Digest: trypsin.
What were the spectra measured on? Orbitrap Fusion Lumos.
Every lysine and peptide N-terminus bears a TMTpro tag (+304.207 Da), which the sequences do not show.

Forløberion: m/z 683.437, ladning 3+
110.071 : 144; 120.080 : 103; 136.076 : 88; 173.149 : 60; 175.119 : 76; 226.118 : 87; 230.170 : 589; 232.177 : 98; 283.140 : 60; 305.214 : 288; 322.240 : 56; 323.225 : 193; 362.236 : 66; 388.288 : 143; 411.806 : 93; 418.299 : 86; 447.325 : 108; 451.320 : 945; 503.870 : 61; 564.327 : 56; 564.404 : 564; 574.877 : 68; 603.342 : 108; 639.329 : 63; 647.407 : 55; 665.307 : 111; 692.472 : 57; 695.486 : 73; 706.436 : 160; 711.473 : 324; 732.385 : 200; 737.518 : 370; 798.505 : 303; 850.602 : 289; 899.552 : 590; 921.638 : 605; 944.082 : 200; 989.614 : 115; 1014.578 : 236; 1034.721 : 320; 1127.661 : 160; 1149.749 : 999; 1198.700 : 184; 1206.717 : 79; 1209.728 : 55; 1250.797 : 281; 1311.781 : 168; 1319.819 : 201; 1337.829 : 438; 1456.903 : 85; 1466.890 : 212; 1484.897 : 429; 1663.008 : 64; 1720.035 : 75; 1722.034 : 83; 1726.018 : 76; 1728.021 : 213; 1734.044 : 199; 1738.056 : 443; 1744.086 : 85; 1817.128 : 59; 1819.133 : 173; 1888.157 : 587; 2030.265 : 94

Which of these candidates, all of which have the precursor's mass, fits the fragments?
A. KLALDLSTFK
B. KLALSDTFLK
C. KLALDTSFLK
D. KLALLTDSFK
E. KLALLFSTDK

C, namely KLALDTSFLK. Matched b and y ion counts: 12 for A, 14 for B, 17 for C, 10 for D and 10 for E.

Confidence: 0.99
Annotated peaks: 120.080 is Imm-F | 305.214 is cleaved tag | 451.320 is y1 | 564.404 is y2 | 711.473 is y3 | 737.518 is b1 | 798.505 is y4 | 850.602 is b2 | 899.552 is y5 | 921.638 is b3 | 1014.578 is y6 | 1034.721 is b4 | 1127.661 is y7 | 1149.749 is b5 | 1198.700 is y8 | 1250.797 is b6 | 1311.781 is y9 | 1319.819 is b7-H2O | 1337.829 is b7 | 1456.903 is a8 | 1466.890 is b8-H2O | 1484.897 is b8